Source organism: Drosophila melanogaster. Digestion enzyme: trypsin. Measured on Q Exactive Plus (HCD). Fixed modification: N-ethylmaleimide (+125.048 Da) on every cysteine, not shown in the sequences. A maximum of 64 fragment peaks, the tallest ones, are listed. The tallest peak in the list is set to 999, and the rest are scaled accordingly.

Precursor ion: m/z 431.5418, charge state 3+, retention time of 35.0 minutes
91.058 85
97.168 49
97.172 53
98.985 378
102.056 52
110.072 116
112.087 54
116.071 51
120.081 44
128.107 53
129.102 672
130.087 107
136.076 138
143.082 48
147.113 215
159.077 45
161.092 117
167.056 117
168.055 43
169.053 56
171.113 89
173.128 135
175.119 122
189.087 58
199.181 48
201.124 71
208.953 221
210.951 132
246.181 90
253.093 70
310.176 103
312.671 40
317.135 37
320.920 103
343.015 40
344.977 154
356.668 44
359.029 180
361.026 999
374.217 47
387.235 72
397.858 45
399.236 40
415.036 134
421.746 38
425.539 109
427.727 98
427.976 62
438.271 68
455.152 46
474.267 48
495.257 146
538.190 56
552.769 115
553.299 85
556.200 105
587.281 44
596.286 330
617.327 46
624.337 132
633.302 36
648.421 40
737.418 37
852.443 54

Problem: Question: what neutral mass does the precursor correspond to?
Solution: The calculation (m/z − 1.00728) × 3 returns 1291.604 Da.

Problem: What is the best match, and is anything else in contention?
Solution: TSDHDIADKYK
Probability correct: 0.99

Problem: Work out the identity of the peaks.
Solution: 110.072 = Imm-H, 129.102 = y1-H2O+, 130.087 = y1-NH3+, 136.076 = Imm-Y, 147.113 = y1+, 161.092 = a2+, 189.087 = b2+, 310.176 = y2+, 312.671 = y5++, 397.858 = y10+++, 425.539 = p-H2O+++, 438.271 = y3+, 455.152 = internal SDHD, 495.257 = y8++, 538.190 = b5-H2O+, 552.769 = y9++, 553.299 = y4+, 556.200 = b5+, 587.281 = y10-H2O++, 596.286 = y10++, 624.337 = y5+, 737.418 = y6+, 852.443 = y7+